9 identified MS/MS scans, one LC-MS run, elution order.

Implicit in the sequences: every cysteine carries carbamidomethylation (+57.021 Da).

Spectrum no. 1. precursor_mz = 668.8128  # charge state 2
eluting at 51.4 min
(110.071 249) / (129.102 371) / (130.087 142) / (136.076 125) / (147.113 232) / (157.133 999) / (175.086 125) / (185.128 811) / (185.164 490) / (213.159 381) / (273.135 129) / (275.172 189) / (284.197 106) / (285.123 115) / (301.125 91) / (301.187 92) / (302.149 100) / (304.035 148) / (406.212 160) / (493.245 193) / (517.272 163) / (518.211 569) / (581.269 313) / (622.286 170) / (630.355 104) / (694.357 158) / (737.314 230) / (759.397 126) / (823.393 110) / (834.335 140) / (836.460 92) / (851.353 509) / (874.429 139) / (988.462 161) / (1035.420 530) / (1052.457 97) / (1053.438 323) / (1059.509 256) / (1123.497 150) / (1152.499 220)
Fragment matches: 157.133: a2, 185.128: b2, 518.211: y9-H2O^2+, 1035.420: y9-H2O, 851.353: y8, 129.102: y1-H2O, 1053.438: y9, 147.113: y1, 737.314: y7, 1152.499: y10, 493.245: y5, 275.172: y3, 622.286: y6, 406.212: y4, 130.087: y1-NH3, 834.335: y8-NH3, 284.197: b3, 302.149: int(VW[Oxidation])
Peptide: AIVW[Oxidation]NDESMGAK, probability 0.99
Calculated monoisotopic mass: 1335.6129 Da
Precursor error: -1.4 ppm
Probably mixed in: VLANDEISTM[Oxidation]AR/2 at m/z 668.33, with 213.159: b2, 581.269: y5, 694.357: y6, 823.393: y7, 1123.497: y10

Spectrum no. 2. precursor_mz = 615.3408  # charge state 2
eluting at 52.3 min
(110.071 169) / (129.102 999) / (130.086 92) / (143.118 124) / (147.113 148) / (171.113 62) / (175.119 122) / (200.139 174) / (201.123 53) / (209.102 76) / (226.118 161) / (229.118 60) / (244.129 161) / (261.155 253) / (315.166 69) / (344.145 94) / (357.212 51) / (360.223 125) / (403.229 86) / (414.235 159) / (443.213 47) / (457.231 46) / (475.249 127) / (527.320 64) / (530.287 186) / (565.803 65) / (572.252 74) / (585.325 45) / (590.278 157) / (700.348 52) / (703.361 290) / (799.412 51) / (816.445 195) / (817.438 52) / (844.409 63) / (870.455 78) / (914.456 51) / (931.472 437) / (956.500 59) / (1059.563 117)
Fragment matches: 129.102: y1-H2O, 931.472: y8, 703.361: y6, 261.155: y2, 816.445: y7, 530.287: y9^2+, 200.139: int(AK), 244.129: y2-NH3, 414.235: b4, 590.278: y5, 147.113: y1, 475.249: y4, 360.223: y3, 143.118: a2, 1059.563: y9, 344.145: int(LDD), 130.086: y1-NH3, 870.455: b8, 315.166: int(AKD), 565.803: y10^2+, 527.320: b5, 171.113: b2, 229.118: int(DI), 201.123: int(DI-CO), 799.412: y7-NH3, 357.212: int(KDI), 443.213: int(LDDV), 457.231: y8-H2O^2+
Peptide: VAKDILDDVNK, probability 0.99
Calculated monoisotopic mass: 1228.6663 Da
Precursor error: +0.6 ppm

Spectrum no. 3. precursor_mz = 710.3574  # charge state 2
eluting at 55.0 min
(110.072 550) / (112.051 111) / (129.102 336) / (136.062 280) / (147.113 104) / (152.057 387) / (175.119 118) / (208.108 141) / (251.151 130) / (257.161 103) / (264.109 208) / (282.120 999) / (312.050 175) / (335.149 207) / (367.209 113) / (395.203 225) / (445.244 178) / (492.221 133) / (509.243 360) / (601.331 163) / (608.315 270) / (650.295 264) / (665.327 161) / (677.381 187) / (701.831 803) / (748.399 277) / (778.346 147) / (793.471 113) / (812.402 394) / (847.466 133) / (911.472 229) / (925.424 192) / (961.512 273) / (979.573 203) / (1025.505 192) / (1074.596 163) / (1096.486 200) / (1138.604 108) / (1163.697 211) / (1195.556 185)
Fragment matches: 282.120: b3, 110.072: imm. H, 812.402: b8, 509.243: b5, 129.102: y1-H2O, 748.399: y7-CH4SO, 961.512: y9-CH4SO, 608.315: b6, 911.472: b9, 395.203: b4, 264.109: b3-H2O, 1025.505: y9, 601.331: y6-CH4SO, 1074.596: y10-CH4SO, 665.327: y6, 492.221: b5-NH3, 847.466: y8-CH4SO, 251.151: int(HL), 367.209: a4, 147.113: y1, 257.161: y2-H2O
Peptide: SGHLNVFGVSM[Oxidation]QK, probability 0.99
Calculated monoisotopic mass: 1418.6976 Da
Precursor error: +1.8 ppm
Probably mixed in: QPVGNFQSVECR/2 at m/z 710.84, with 175.119: y1, 335.149: y2, 650.295: y5, 778.346: y6, 1096.486: y9, 1195.556: y10

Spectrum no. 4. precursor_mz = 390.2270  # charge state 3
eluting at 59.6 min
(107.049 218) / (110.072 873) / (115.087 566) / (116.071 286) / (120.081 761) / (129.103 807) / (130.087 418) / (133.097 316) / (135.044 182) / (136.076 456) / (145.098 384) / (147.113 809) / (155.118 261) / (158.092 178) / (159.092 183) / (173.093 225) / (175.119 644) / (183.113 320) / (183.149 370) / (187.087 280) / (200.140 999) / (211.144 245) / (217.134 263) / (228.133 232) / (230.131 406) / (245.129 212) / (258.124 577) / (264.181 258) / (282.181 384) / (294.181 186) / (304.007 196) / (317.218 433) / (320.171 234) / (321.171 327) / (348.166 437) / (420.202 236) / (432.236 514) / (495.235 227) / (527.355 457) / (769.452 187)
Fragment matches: 200.140: a2, 147.113: y1, 129.103: y1-H2O, 527.355: y5, 317.218: y3, 130.087: y1-NH3, 282.181: int(PIA), 264.181: y5^2+, 228.133: b2, 769.452: y8
Peptide: NITAGANPIAVK, probability 0.90
Calculated monoisotopic mass: 1167.6612 Da
Precursor error: -1.7 ppm

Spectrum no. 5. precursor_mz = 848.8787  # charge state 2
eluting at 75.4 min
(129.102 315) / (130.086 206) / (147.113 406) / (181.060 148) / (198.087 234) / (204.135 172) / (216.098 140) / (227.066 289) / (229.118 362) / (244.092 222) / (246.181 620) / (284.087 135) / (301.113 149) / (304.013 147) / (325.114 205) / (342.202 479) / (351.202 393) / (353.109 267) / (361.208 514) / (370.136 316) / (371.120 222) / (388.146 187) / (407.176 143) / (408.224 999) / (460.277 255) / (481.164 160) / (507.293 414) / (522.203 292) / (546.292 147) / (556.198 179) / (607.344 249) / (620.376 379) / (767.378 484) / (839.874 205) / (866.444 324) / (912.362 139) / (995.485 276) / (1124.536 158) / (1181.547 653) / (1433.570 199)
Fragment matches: 1181.547: y10, 246.181: y2, 361.208: y3, 767.378: y6, 147.113: y1, 229.118: int(EV), 866.444: y7, 370.136: b4-H2O, 129.102: y1-H2O, 522.203: int(CFVD), 227.066: b2-NH3, 995.485: y8, 460.277: y4, 607.344: y5, 244.092: b2, 371.120: b4-NH3, 130.086: y1-NH3, 839.874: p-H2O^2+, 1433.570: b13-H2O, 388.146: b4, 556.198: b6-NH3, 1124.536: y9, 301.113: b3, 407.176: int(VCF), 216.098: a2, 912.362: b9-H2O, 284.087: b3-NH3
Peptide: QDGSQGEEVCFVDVK, probability 0.99
Calculated monoisotopic mass: 1695.7410 Da
Precursor error: +1.1 ppm

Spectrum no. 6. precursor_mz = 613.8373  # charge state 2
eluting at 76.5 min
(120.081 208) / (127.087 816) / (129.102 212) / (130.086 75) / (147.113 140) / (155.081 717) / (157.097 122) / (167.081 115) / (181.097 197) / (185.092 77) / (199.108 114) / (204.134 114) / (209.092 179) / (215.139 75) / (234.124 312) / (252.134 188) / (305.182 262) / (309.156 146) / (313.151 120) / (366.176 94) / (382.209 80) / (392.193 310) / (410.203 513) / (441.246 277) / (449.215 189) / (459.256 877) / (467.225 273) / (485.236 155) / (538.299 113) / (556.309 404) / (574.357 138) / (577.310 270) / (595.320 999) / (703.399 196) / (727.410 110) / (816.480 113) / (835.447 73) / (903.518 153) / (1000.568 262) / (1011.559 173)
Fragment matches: 1000.568: y9, 129.102: y1-H2O, 703.399: y6, 209.092: b2-H2O, 903.518: y8, 147.113: y1, 574.357: y5, 199.108: a2, 816.480: y7, 130.086: y1-NH3
Peptide: EPPSLESLQVK, probability 0.90
Calculated monoisotopic mass: 1225.6554 Da
Precursor error: +3.8 ppm

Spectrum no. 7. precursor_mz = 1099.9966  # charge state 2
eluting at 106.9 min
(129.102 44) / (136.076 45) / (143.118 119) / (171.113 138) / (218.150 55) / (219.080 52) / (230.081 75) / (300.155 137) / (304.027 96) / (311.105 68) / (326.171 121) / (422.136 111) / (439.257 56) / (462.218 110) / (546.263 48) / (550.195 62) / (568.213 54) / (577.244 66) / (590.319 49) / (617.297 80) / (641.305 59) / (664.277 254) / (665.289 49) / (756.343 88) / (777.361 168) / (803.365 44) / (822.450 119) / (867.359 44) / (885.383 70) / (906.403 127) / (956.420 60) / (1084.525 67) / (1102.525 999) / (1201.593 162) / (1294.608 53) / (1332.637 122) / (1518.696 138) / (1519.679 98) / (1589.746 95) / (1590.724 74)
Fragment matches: 1102.525: y10, 664.277: y6, 777.361: y7, 1201.593: y11, 171.113: b2, 1518.696: y14, 300.155: b3, 906.403: y8, 1332.637: y12, 326.171: int(PVE), 143.118: a2, 462.218: y4, 1589.746: y15, 311.105: int(YM[Oxidation]), 577.244: y5, 439.257: int(PVEL), 218.150: y2, 219.080: int(M[Oxidation]A), 136.076: imm. Y, 129.102: y1-H2O, 867.359: b8
Peptide: GLEYM[Oxidation]AGEMVPVELSDDEAK, probability 0.99
Calculated monoisotopic mass: 2197.9759 Da
Precursor error: +1.2 ppm

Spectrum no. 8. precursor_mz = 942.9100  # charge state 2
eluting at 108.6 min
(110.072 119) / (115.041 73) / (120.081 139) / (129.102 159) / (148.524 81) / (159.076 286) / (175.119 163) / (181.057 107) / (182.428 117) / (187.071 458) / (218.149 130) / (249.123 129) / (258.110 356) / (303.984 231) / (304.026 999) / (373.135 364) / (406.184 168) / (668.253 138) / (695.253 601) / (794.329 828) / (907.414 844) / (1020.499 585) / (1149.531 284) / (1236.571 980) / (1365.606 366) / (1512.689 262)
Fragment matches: 1236.571: y10, 907.414: y7, 794.329: y6, 695.253: y5, 1020.499: y8, 187.071: b2, 1365.606: y11, 373.135: b4, 258.110: b3, 159.076: a2, 1149.531: y9, 1512.689: y12, 406.184: y3, 175.119: y1, 120.081: imm. F
Peptide: DAADFESEIIVCECAR, probability 0.99
Calculated monoisotopic mass: 1883.8030 Da
Precursor error: +1.3 ppm

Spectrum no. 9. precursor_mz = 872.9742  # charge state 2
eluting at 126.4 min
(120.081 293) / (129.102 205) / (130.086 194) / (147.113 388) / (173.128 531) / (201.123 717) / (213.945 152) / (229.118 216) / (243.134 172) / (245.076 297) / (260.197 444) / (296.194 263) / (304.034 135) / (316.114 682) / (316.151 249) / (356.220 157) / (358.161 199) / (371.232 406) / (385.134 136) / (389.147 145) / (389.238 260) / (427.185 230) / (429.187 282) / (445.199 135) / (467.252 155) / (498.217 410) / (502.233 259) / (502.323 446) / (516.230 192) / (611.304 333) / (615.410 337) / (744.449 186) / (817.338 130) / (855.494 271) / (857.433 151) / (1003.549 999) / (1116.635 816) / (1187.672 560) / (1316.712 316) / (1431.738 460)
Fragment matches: 1003.549: y8, 1116.635: y9, 201.123: b2, 316.114: int(DEA), 1187.672: y10, 173.128: a2, 1431.738: y12, 502.323: y4, 260.197: y2, 371.232: y3-H2O, 147.113: y1, 615.410: y5, 611.304: b6-H2O, 1316.712: y11, 245.076: int(DE), 296.194: b3-H2O, 389.238: y3, 502.233: int(LMQE), 316.151: int(SID), 229.118: int(ID), 129.102: y1-H2O, 358.161: int(IDE), 130.086: y1-NH3, 744.449: y6, 243.134: int(EL), 356.220: int(ELL), 389.147: int(MQE)
Peptide: LSIDEALMQELLEIK, probability 0.99
Calculated monoisotopic mass: 1743.9328 Da
Precursor error: +0.6 ppm

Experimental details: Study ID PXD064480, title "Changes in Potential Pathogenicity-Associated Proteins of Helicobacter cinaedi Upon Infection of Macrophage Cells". Sample: Helicobacter cinaedi CCUG 18818 = ATCC BAA-847. Bacterial cells lysed in SDS/urea, reduced with DTT, alkylated with iodoacetamide, trypsin digested, StageTip desalted; nanoLC on 50 cm C18 column, Q Exactive HF-X DDA top-15 HCD; Mascot and X! Tandem search. Experimental condition: strain: ATCC BAA-847. The proteins had been digested by trypsin.